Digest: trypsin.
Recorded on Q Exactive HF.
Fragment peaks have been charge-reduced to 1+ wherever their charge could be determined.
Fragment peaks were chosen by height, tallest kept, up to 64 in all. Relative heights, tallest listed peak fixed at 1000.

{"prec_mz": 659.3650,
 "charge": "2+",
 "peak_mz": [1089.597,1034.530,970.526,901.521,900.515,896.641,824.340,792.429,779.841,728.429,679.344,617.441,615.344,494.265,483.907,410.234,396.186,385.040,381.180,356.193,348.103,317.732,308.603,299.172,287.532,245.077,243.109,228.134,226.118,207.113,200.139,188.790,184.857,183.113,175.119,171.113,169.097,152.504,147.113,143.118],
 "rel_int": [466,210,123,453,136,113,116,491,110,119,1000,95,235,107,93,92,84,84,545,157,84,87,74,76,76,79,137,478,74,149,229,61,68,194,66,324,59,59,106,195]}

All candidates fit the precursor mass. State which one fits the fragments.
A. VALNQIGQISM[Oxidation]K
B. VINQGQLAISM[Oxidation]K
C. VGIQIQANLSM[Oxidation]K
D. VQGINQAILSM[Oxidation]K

Select A (VALNQIGQISM[Oxidation]K). A count of matched b and y ions gives 7 for A, 3 for B, 4 for C and 4 for D.

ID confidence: 0.99
Annotated peaks: y1 147.113, y3 381.180, y4 494.265, y6 679.344, y7 792.429, y9 1034.530, b2 171.113, y6-CH4SO 615.344, y7-CH4SO 728.429, y9-CH4SO 970.526, a2 143.118, internal ALN 299.172, internal LNQ 356.193